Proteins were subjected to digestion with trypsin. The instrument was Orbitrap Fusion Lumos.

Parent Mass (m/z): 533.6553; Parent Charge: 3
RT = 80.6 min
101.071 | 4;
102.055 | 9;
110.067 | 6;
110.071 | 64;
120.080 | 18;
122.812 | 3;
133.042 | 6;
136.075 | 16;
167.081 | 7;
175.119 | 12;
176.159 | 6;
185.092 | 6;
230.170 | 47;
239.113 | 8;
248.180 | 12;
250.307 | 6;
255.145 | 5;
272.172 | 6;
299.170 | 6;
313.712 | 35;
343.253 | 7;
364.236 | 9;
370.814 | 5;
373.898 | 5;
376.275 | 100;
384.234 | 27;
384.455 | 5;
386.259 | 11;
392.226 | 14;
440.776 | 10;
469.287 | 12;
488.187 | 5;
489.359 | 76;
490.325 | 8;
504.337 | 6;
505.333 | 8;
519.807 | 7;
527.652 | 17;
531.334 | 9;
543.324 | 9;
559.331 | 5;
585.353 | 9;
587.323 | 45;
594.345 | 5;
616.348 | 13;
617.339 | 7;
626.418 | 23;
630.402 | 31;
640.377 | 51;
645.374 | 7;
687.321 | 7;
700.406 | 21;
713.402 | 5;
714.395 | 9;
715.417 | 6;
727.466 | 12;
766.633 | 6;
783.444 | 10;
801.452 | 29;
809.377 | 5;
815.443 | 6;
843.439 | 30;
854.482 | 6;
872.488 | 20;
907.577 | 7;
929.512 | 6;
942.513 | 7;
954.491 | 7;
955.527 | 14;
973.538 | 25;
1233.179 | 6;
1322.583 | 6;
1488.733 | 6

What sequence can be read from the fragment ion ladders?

The precursor sits at m/z 533.6553 with charge 3+, so the neutral mass is 1597.944 Da.

y ions in order from the C-terminus, measured from water plus a proton (19.018):
y1 376.275: +357.257 = K(+229.16)
y2 489.359: +113.084 = L/I
y3 626.418: +137.059 = H
y4 727.466: +101.048 = T
The gap from the last y ion to the whole peptide (MH+) is 871.49, which corresponds to an unread stretch

b ions read from the N-terminal end; the starting point is a proton (1.007):
b(n) 587.323: +586.316 = an unread stretch
b(n) 700.406: +113.083 = L/I
b(n) 801.452: +101.046 = T
b(n) 872.488: +71.036 = A
b(n) 973.538: +101.050 = T
Mass difference, last b ion to MH+ minus H2O: 607.40 = an unread stretch

Reading, N- to C-terminus: [586.316 Da]LTATHLK[TMT6plex] (unresolved stretches are given as masses). Any L could be I.

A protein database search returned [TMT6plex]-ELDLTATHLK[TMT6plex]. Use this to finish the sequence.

[TMT6plex]-ELD accounts for the 586.316 gap (calc. 586.317).
Whole peptide: calculated 1597.945 Da, measured 1597.944.

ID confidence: 0.99
Matched peaks:
- 376.28: y1 +K[TMT6plex]
- 489.36: y2 +L
- 626.42: y3 +H
- 313.71: y3++
- 727.47: y4 +T
- 364.24: y4++
- 587.32: b3 +[TMT6plex]-ELD
- 700.41: b4 +L
- 801.45: b5 +T
- 872.49: b6 +A
- 973.54: b7 +T
- 783.44: b5-H2O
- 854.48: b6-H2O
- 955.53: b7-H2O
- 559.33: a3
- 527.65: p-H2O+++
- 239.11: internal-TH
- 102.06: E immonium
- 110.07: H immonium
- 230.17: intact tag